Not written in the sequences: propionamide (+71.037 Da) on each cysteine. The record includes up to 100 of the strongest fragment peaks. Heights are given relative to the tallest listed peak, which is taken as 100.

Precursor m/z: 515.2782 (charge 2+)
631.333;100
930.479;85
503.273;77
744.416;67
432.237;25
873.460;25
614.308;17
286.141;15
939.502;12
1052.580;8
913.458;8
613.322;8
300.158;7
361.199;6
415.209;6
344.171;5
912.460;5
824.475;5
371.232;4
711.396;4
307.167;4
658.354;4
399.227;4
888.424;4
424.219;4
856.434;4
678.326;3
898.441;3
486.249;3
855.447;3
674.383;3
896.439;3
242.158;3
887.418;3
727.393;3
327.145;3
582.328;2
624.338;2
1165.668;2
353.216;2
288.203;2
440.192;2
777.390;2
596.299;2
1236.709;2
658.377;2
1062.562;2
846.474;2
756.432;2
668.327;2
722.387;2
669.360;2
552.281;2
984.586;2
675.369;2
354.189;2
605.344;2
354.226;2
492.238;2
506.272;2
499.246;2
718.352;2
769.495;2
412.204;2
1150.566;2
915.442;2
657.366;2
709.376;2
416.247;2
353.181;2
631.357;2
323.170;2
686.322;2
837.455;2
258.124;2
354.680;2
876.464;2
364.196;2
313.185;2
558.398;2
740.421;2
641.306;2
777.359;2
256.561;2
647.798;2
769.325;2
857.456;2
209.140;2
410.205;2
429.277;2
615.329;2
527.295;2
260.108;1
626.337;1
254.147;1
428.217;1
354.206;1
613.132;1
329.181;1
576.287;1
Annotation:
631.333 → y5
930.479 → y8
503.273 → y4
744.416 → y6
432.237 → y3
873.460 → y7
614.308 → y5-NH3
286.141 → b3
913.458 → y8-NH3
300.158 → GEL internal
361.199 → y2
415.209 → y3-NH3
344.171 → y2-NH3
371.232 → a4
399.227 → b4
856.434 → y7-NH3
486.249 → y4-NH3
855.447 → b8
727.393 → y6-NH3
669.360 → b7
506.272 → p-H2O++
258.124 → AW internal
364.196 → y6-NH3++
428.217 → GELQ internal
Candidates, best first:
#1 VGELQAAWR	0.99
Modified residues: none; Formula: C46H72N14O13; Cleavages seen: 8 of 8; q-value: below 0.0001; Protein: Versican core protein (VCAN, P13611); Residues: 280-288; Observed mass: 1028.542 Da; Order not shown by the fragments: none

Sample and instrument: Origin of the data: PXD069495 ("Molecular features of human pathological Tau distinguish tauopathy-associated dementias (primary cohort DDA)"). Species of origin: Homo sapiens. Sample details: material: cerebral cortex; clinical group: Alzheimer disease; extract: sarkosyl-insoluble fraction. Protease: trypsin. Spectrometer: timsTOF Pro.